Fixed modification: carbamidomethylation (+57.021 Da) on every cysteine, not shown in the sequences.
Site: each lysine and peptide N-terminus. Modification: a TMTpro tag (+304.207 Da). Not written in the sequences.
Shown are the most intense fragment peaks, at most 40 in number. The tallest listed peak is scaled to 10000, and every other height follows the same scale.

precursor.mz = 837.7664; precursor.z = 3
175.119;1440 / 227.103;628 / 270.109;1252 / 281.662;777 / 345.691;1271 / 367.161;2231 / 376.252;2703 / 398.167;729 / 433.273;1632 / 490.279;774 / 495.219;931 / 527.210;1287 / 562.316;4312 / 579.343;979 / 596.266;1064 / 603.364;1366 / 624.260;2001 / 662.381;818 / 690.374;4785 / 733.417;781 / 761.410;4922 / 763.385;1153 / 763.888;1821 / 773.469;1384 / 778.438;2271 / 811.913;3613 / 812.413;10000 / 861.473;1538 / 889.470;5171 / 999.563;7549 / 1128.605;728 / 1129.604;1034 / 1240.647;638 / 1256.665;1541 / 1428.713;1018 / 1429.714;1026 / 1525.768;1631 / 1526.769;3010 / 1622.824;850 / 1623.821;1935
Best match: AGEQAQPPGDQEPEAVLAMLR
Conf.: firm
PTMs: only the fixed ones | Chemical formula: C101[13C]7H176N28[15N]2O36S | Error: +0.6 ppm | Share of listed intensity explained: 76% | Backbone bonds with an ion: 15 of 20 | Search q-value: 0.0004 | Protein: Integrator complex assembly factor BRAT1 (BRAT1, Q6PJG6) | Protein positions: 757-777
Explained peaks: 175.12 -> y1; 227.10 -> int. EP; 270.11 -> int. PGD; 367.16 -> int. PPGD; 376.25 -> b1; 398.17 -> int. PGDQ; 433.27 -> b2; 490.28 -> y4; 495.22 -> int. PPGDQ; 527.21 -> int. PGDQE; 562.32 -> b3; 603.36 -> y5; 624.26 -> int. PPGDQE; 662.38 -> a4; 690.37 -> b4; 733.42 -> a5; 761.41 -> b5; 763.39 -> y14++; 763.89 -> y14++ M+1; 773.47 -> y7; 811.91 -> y15++; 861.47 -> a6; 889.47 -> b6; 999.56 -> y9; 1128.61 -> y10; 1256.67 -> y11; 1428.71 -> y13; 1429.71 -> y13 M+1; 1525.77 -> y14; 1526.77 -> y14 M+1; 1622.82 -> y15

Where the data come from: The sample is from Homo sapiens. Conditions of this sample: material: cells. Proteolysis was carried out with trypsin. Fragmented by HCD.